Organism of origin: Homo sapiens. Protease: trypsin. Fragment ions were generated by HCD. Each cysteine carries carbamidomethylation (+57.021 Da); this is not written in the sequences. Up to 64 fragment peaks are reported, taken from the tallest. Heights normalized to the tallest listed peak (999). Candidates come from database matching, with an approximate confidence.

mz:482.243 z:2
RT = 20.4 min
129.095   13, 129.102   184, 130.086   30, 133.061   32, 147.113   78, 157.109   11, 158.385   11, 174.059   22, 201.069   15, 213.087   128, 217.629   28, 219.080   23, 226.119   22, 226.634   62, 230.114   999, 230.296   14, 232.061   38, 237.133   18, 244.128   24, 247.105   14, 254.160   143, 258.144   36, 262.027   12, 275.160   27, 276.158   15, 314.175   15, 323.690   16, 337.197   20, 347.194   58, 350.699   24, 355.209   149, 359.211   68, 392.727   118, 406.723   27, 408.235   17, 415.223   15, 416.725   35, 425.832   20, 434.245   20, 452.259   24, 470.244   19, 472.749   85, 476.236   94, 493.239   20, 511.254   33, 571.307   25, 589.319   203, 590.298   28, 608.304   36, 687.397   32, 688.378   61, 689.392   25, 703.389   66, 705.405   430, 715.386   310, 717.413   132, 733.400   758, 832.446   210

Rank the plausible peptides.
1) MDKLEAEK - confident, 99%

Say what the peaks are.
ion	m/z
y1-H2O	129.102
y1-NH3	130.086
y1	147.113
a2	219.080
y2-H2O	258.144
y2	276.158
y3	347.194
y6-NH3++	350.699
y6++	359.211
y7++	416.725
b4-H2O	470.244
y4	476.236
y5-H2O	571.307
y5	589.319
y6	717.413
y7	832.446

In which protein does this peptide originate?
Coiled-coil domain-containing protein 6 (CCDC6, Q16204), residues 221 to 228.

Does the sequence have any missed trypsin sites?
1 skipped, after K3.

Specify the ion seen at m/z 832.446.
The identity of the m/z 832.446 peak is y7: the last 7 residues (DKLEAEK), charge 1+.